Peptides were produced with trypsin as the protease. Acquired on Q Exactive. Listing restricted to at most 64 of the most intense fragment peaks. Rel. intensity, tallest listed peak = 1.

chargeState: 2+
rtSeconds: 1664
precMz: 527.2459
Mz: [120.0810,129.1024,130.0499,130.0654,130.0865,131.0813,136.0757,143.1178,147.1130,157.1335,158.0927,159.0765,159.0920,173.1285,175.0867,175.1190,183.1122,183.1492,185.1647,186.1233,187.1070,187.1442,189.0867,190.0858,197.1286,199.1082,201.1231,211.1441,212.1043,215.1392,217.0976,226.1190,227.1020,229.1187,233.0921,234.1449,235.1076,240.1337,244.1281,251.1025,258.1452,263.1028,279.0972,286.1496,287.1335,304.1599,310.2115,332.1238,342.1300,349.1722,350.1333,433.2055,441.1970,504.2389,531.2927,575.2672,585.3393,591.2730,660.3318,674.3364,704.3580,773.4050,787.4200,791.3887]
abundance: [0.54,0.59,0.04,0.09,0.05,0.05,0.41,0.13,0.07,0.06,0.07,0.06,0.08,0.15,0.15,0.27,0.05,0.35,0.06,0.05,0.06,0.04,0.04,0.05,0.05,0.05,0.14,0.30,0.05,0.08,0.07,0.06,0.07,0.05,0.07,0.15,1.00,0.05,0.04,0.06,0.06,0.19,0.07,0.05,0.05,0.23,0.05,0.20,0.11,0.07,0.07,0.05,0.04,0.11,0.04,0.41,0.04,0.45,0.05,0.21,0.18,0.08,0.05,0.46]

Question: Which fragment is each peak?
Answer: y1+ +R 175.1190, y2+ +E 304.1599, y3+ +E 433.2055, y4+ +A 504.2389, y5+ +S 591.2730, y6+ +L 704.3580, y7+ +S 791.3887, b2+ +DF 263.1028, b3+ +S 350.1333, y1-NH3+ 158.0927, y2-H2O+ 286.1496, y2-NH3+ 287.1335, b3-H2O+ 332.1238, a2+ 235.1076, internal SA-CO 131.0813, internal SA 159.0765, internal SL-CO 173.1285, internal SL-H2O 183.1122, internal SL 201.1231, Imm-F 120.0810

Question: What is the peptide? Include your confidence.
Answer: DFSLSAEER (confidence 0.99)

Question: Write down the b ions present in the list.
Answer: b2 and b3.

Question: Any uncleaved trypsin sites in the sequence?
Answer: Missed cleavages: none.